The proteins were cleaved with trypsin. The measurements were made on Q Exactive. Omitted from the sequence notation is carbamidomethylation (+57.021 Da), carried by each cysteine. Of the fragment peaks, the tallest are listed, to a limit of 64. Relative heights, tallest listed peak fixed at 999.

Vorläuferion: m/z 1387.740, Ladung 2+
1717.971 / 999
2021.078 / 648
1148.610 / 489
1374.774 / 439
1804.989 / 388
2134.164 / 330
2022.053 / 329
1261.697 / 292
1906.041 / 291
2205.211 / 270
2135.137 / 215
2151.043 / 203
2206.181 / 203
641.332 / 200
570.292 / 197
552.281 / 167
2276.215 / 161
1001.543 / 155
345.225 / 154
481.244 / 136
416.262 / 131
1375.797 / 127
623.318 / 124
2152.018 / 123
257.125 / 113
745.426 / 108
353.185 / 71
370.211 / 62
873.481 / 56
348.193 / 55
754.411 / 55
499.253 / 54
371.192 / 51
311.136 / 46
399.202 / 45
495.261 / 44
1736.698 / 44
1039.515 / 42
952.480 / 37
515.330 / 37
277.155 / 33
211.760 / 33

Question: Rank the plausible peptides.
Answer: ELQQAALDTSPFVLIFQQTEVAGLR - 0.99

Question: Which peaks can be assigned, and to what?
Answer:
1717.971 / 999 y15
2021.078 / 648 y18
1148.610 / 489 y10
1374.774 / 439 y12
1804.989 / 388 y16
2134.164 / 330 y19
2022.053 / 329 ?
1261.697 / 292 y11
1906.041 / 291 y17
2205.211 / 270 y20
2135.137 / 215 ?
2151.043 / 203 ?
2206.181 / 203 ?
641.332 / 200 b6
570.292 / 197 b5
552.281 / 167 b5-H2O
2276.215 / 161 y21
1001.543 / 155 y9
345.225 / 154 y3
481.244 / 136 b4-H2O
416.262 / 131 y4
1375.797 / 127 ?
623.318 / 124 b6-H2O
2152.018 / 123 ?
257.125 / 113 int(QQ)
745.426 / 108 y7
353.185 / 71 b3-H2O
370.211 / 62 int(LQQ)
873.481 / 56 y8
348.193 / 55 ?
754.411 / 55 b7
499.253 / 54 b4
371.192 / 51 b3
311.136 / 46 ?
399.202 / 45 int(QQAA)
495.261 / 44 ?
1736.698 / 44 ?
1039.515 / 42 b10-H2O
952.480 / 37 b9-H2O
515.330 / 37 y5
277.155 / 33 ?
211.760 / 33 ?